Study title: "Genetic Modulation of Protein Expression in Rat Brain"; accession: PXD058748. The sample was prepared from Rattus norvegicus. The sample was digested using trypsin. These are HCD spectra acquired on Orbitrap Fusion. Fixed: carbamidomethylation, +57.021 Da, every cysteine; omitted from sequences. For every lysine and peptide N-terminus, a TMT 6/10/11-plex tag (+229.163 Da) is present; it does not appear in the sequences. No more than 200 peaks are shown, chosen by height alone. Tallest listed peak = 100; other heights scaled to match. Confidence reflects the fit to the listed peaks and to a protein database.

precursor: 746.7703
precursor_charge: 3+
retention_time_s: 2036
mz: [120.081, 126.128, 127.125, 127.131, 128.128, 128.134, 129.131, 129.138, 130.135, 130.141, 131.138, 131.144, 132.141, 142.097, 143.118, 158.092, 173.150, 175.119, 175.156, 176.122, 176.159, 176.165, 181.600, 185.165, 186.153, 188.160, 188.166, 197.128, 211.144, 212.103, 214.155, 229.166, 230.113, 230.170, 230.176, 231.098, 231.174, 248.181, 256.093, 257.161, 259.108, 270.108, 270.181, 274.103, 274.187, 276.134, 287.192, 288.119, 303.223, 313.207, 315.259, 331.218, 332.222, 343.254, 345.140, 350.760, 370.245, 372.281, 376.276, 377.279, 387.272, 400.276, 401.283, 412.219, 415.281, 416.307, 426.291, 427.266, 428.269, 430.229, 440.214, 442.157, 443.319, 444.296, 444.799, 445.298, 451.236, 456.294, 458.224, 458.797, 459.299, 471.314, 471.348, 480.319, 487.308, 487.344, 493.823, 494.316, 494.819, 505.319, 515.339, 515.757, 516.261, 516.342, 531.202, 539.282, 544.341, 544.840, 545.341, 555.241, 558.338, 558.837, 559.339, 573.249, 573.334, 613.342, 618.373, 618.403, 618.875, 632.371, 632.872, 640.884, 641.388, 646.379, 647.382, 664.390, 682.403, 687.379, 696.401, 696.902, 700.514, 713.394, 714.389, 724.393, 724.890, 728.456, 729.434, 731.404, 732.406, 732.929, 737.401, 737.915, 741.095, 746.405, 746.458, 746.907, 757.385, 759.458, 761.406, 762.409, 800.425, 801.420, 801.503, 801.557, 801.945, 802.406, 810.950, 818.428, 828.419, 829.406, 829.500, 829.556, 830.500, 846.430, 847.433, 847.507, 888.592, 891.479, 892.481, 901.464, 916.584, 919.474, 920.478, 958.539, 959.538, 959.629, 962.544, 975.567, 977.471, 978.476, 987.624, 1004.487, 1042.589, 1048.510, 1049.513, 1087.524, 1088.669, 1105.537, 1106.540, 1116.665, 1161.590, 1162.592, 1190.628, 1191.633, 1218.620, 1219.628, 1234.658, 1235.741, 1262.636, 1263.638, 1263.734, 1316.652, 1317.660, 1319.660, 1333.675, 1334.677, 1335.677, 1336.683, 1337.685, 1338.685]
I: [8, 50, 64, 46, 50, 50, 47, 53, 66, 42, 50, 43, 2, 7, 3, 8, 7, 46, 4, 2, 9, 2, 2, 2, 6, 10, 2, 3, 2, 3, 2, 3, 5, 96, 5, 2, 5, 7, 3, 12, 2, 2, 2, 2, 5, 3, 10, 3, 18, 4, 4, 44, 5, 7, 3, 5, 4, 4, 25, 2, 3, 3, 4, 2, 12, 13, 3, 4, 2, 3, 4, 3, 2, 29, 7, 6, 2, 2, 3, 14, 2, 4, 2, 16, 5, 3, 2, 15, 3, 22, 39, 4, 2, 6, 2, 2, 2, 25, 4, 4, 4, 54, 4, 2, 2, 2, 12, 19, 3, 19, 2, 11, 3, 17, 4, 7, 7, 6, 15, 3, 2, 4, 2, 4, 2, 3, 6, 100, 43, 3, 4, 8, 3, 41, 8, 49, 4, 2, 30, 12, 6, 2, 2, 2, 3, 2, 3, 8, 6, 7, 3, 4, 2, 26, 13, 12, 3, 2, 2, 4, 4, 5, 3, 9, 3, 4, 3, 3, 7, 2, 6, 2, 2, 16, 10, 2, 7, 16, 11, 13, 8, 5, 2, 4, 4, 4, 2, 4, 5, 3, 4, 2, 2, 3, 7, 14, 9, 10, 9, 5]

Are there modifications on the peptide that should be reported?
None to report.

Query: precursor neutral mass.
2237.289 Da, which is the difference m/z − 1.00728 multiplied by 3.

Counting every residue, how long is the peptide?
13 residues.

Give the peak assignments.
376.28 = y1 +K; 505.32 = y2 +E; 618.40 = y3 +L; 847.51 = y5 +TQ; 975.57 = y6 +Q; 343.25 = b1 +L; 700.51 = b2 +K; 350.76 = b2^2+; 829.56 = b3 +E; 415.28 = b3^2+; 916.58 = b4 +S; 458.80 = b4^2+; 987.62 = b5 +A; 494.32 = b5^2+; 1116.67 = b6 +E; 558.84 = b6^2+; 1263.73 = b7 +F; 632.37 = b7^2+; 696.40 = b8^2+ +Q; 810.95 = b10^2+ +TQ; 487.31 = y2-H2O; 728.46 = y4-H2O; 729.43 = y4-NH3; 829.50 = y5-H2O; 958.54 = y6-NH3; 1234.66 = y8-NH3; 737.92 = b9-H2O^2+; 801.95 = b10-H2O^2+; 315.26 = a1; 801.56 = a3; 888.59 = a4; 959.63 = a5; 1088.67 = a6; 1235.74 = a7; 741.10 = precursor-NH3^3+; 270.11 = internal ESA-H2O; 288.12 = internal ESA; 120.08 = imm F; 230.17 = cleaved tag; 126.13 = reporter; 127.13 = reporter; 127.13 = reporter; 128.13 = reporter; 128.13 = reporter; 129.13 = reporter; 129.14 = reporter; 130.14 = reporter; 130.14 = reporter; 131.14 = reporter; 131.14 = reporter; 132.14 = reporter isotope; 231.17 = cleaved tag isotope; 377.28 = y1 isotope; 459.30 = b4^2+ isotope; 494.82 = b5^2+ isotope; 559.34 = b6^2+ isotope; 632.87 = b7^2+ isotope; 696.90 = b8^2+ isotope; 830.50 = y5-H2O isotope; 959.54 = y6-NH3 isotope

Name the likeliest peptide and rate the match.
1. LKESAEFQTQLEK (near certain)